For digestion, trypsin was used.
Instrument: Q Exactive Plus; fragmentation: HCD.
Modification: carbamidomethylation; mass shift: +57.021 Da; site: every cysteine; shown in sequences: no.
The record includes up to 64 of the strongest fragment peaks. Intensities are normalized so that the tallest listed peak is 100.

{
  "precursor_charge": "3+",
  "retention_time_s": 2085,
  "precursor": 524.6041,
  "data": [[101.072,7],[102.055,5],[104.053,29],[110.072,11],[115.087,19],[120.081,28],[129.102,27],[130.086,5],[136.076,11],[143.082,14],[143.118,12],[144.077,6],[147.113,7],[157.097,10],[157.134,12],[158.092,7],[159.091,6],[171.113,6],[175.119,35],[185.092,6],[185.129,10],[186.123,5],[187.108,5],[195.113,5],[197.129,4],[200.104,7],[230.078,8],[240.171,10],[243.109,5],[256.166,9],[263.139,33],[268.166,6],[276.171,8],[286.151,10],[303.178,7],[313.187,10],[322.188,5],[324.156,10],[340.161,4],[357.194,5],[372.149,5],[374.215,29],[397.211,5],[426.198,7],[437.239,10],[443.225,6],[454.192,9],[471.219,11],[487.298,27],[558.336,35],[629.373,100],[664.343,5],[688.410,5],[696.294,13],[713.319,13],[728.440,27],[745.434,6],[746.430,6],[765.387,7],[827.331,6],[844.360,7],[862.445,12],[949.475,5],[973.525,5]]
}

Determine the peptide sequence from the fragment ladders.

Neutral precursor mass: 1570.790 Da, from m/z 524.6041 at charge 3+.

y series, read from the C-terminus, starting from water plus a proton (19.018):
y1 175.119: +156.101 = R
y2 303.178: +128.059 = Q
y3 374.215: +71.037 = A
y4 487.298: +113.083 = L/I
y5 558.336: +71.038 = A
y6 629.373: +71.037 = A
y7 728.440: +99.067 = V
y9 973.525: +245.085 = a gap consistent with M + N
Intact peptide (MH+) less the final y ion: 598.27 = a gap that this step does not resolve

Reading from the N-terminal end, the b series starts at a proton (1.007):
b2 143.082: +142.075 = a mass that would fit A + A
b4 372.149: +229.067 = a gap consistent with D + N
b5 471.219: +99.070 = V
b7 713.319: +242.100 = a gap consistent with N + Q
b8 844.360: +131.041 = M

Joining the ladders at b 471.219 and y 973.525: 128.06 = Q
Joining the ladders at b 713.319 and y 973.525: 114.04 = N

Combined: <142.075><229.067>VQNMVAALAQR. These steps give only the mass of each gap. Any L could be I.

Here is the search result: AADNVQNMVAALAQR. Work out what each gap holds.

142.075 Da is AA, whose residues add up to 142.074.
229.067 Da is DN, whose residues add up to 229.070.
Its calculated mass is 1570.789 Da, and the precursor gives 1570.790.

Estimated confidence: 99%
Annotated peaks:
175.12  y1
303.18  y2
374.22  y3
487.30  y4
558.34  y5
629.37  y6
728.44  y7
973.53  y9
143.08  b2
372.15  b4
471.22  b5
713.32  b7
844.36  b8
158.09  y1-NH3
286.15  y2-NH3
454.19  b5-NH3
696.29  b7-NH3
827.33  b8-NH3
115.09  a2
443.23  a5
143.12  int. VA-CO
157.13  int. AL-CO
171.11  int. VA
185.13  int. AL
200.10  int. AQ
230.08  int. DN
243.11  int. QN
256.17  int. AAL
313.19  int. LAQ
101.07  Q immonium
104.05  M immonium